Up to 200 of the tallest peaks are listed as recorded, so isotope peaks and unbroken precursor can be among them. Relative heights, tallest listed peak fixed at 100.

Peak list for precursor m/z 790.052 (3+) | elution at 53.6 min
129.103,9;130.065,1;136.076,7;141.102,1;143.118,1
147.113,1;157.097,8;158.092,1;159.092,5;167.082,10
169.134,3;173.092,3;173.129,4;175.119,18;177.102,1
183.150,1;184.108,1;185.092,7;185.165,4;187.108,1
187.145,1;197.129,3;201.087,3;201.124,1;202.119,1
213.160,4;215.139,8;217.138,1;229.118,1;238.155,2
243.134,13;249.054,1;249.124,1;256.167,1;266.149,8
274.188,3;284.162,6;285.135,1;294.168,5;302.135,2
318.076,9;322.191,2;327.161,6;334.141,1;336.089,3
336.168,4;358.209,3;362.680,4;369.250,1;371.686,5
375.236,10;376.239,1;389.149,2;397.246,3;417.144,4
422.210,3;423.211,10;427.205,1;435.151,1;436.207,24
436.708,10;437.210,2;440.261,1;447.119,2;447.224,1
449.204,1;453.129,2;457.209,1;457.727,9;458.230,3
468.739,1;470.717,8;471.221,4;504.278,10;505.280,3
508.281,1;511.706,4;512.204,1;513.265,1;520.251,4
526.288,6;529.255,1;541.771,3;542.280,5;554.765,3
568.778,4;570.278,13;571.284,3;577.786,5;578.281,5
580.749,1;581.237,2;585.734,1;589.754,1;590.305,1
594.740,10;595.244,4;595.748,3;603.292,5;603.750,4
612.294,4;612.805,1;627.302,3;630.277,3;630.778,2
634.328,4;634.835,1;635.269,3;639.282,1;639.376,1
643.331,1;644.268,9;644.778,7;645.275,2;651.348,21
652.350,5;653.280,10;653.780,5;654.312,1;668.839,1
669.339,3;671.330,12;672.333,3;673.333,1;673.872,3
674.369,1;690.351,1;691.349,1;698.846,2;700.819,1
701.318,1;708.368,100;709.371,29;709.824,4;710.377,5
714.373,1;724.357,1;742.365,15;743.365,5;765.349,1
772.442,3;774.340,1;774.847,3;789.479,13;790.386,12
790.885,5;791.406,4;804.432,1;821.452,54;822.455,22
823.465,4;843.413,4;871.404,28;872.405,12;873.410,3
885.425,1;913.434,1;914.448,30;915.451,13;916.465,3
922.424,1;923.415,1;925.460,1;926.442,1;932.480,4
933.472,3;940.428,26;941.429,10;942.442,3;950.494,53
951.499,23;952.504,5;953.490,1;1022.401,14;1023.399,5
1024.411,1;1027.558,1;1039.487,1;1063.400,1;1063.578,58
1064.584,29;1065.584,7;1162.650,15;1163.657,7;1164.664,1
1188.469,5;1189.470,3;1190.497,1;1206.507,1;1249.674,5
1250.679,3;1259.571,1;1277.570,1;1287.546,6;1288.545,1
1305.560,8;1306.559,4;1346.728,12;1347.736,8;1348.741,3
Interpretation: RHEFTAEC[Trioxidation]PSVLELGFETVR
Certainty: probable, 90%
Species: Homo sapiens | Measured neutral mass: 2367.134 Da | Order not fixed by the main ion series: R1-H2
Annotation:
157.097  PS-CO internal
158.092  y(1)-NH3
167.082  PS-H2O internal
173.092  TA internal
173.129  TV-CO internal
175.119  y(1)
185.092  PS internal
185.165  VL-CO internal
187.108  SV internal
201.087  AE internal
201.124  TV internal
213.160  VL internal
215.139  LE-CO internal
243.134  LE internal
249.054  C[Trioxidation]P internal
249.124  FT internal
266.149  PSV-H2O internal
274.188  y(2)
284.162  PSV internal
294.168  b(2)
302.135  TAE internal
318.076  C[Trioxidation]PS-H2O internal
327.161  b(5)-H2O(2+)
334.141  GFE internal
336.089  C[Trioxidation]PS internal
336.168  b(5)(2+)
358.209  y(3)-NH3
362.680  b(6)-H2O(2+)
371.686  b(6)(2+)
375.236  y(3)
376.239  y(3) iso1
397.246  PSVL internal
423.211  b(3)
427.205  b(7)-H2O(2+)
436.207  b(7)(2+)
436.708  b(7)(2+) iso1
437.210  b(7)(2+) iso2
447.224  ELGF internal
449.204  EFTA internal
453.129  TAEC[Trioxidation] internal
504.278  y(4)
505.280  y(4) iso1
511.706  b(8)(2+)
512.204  b(8)(2+) iso1
526.288  PSVLE internal
570.278  b(4)
571.284  b(4) iso1
594.740  b(10)-H2O(2+)
595.244  b(10)-H2O(2+) iso1
595.748  b(10)-H2O(2+) iso2
603.750  b(10)(2+)
639.376  PSVLEL internal
643.331  a(5)
651.348  y(5)
652.350  y(5) iso1
653.280  b(11)(2+)
653.780  b(11)(2+) iso1
671.330  b(5)
672.333  b(5) iso1
673.333  b(5) iso2
673.872  y(12)(2+)
674.369  y(12)(2+) iso1
690.351  y(6)-H2O
691.349  y(6)-NH3
700.819  b(12)-H2O(2+)
701.318  b(12)-H2O(2+) iso1
708.368  y(6)
709.371  y(6) iso1
709.824  b(12)(2+)
710.377  y(6) iso2
714.373  a(6)
724.357  b(6)-H2O
742.365  b(6)
743.365  b(6) iso1
774.340  b(13)(2+)
804.432  y(7)-NH3
821.452  y(7)
822.455  y(7) iso1
823.465  y(7) iso2
843.413  a(7)
871.404  b(7)
872.405  b(7) iso1
873.410  b(7) iso2
932.480  y(8)-H2O
950.494  y(8)
951.499  y(8) iso1
952.504  y(8) iso2
1022.401  b(8)
1023.399  b(8) iso1
1024.411  b(8) iso2
1063.578  y(9)
1064.584  y(9) iso1
1065.584  y(9) iso2
1162.650  y(10)
1163.657  y(10) iso1
1164.664  y(10) iso2
1188.469  b(10)-H2O
1189.470  b(10)-H2O iso1
1249.674  y(11)
1250.679  y(11) iso1
1287.546  b(11)-H2O
1288.545  b(11)-H2O iso1
1305.560  b(11)
1306.559  b(11) iso1
1346.728  y(12)
1347.736  y(12) iso1
1348.741  y(12) iso2

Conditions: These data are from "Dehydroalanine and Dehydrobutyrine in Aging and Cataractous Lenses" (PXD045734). Sample species: Homo sapiens. Experimental condition: material: lens fiber cells; extract: urea-insoluble fraction; lens region: cortex. The protease used was trypsin. The measurements used Q Exactive as the mass spectrometer and HCD for fragmentation.